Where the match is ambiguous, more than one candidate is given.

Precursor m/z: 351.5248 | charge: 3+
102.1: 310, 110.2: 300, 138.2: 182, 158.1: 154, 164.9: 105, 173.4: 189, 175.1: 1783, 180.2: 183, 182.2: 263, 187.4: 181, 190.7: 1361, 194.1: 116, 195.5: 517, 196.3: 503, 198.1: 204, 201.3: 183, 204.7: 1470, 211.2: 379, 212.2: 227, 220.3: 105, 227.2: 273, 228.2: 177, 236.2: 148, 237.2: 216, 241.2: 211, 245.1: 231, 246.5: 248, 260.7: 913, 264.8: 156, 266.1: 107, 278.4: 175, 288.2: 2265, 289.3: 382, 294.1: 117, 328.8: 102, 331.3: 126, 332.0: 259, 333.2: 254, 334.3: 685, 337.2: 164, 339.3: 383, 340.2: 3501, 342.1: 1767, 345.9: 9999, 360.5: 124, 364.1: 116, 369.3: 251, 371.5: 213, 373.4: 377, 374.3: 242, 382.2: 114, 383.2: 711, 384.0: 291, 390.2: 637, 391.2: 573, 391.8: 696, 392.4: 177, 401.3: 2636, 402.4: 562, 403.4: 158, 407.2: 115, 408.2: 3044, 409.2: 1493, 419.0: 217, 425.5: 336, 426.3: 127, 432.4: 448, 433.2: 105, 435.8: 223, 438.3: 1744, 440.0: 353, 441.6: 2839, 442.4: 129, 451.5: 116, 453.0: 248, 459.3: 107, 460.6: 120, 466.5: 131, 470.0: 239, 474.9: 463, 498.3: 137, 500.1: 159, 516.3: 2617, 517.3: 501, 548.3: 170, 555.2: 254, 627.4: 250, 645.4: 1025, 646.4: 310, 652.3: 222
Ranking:
#1 NRHEDLLR 99%
PTMs: none
Molecular formula: C43H73N17O14
Matched intensity: 49%
Backbone bonds with an ion: 6 of 7
Measured neutral mass: 1051.553 Da
Order not fixed by the main ion series: N1-R2
Assignments: 345.9 (precursor-H2O^3) | 408.2 (b(3)) | 401.3 (y(3)) | 516.3 (y(4)) | 288.2 (y(2)) | 175.1 (y(1)) | 204.7 (b(3)^2) | 645.4 (y(5)) | 391.8 (y(6)^2) | 390.2 (b(3)-H2O) | 402.4 (y(3) isotope) | 517.3 (y(4) isotope) | 646.4 (y(5) isotope) | 110.2 (imm. H) | 652.3 (b(5))

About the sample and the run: The sample was prepared from Arabidopsis thaliana. Conditions of this sample: material: recombinant phototropin2 protein. Proteins were proteolysed with trypsin. Data were collected with CID fragmentation on LTQ Orbitrap. Fragment tolerance: 0.5 m/z.